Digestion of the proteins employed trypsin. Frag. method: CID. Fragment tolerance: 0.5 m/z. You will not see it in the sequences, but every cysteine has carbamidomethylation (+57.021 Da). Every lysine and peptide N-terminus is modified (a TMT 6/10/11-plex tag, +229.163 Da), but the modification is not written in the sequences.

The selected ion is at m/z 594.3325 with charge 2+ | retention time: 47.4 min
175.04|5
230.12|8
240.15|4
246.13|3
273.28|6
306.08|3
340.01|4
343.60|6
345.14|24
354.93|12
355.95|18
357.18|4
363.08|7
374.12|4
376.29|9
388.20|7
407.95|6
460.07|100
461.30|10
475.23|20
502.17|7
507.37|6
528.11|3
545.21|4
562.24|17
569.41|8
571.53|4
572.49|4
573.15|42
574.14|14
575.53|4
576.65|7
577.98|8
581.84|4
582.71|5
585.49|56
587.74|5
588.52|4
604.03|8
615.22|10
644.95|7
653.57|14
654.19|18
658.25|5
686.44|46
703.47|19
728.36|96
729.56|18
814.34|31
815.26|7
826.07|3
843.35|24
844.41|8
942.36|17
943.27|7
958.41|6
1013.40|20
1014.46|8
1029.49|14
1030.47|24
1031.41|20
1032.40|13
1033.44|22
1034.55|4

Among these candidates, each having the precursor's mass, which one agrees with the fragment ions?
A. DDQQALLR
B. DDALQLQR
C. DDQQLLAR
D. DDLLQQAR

It's D: DDLLQQAR. Tally of matched b and y ions: 7 for A, 6 for B, 9 for C and 14 for D.

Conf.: firm
Identified fragments: 175.04 y1 | 246.13 y2 | 374.12 y3 | 502.17 y4 | 615.22 y5 | 728.36 y6 | 843.35 y7 | 345.14 b1 | 460.07 b2 | 573.15 b3 | 686.44 b4 | 814.34 b5 | 942.36 b6 | 1013.40 b7 | 545.21 a3 | 658.25 a4 | 585.49 p-H2O^2 | 574.14 b3 isotope | 815.26 b5 isotope | 844.41 y7 isotope | 943.27 b6 isotope | 1014.46 b7 isotope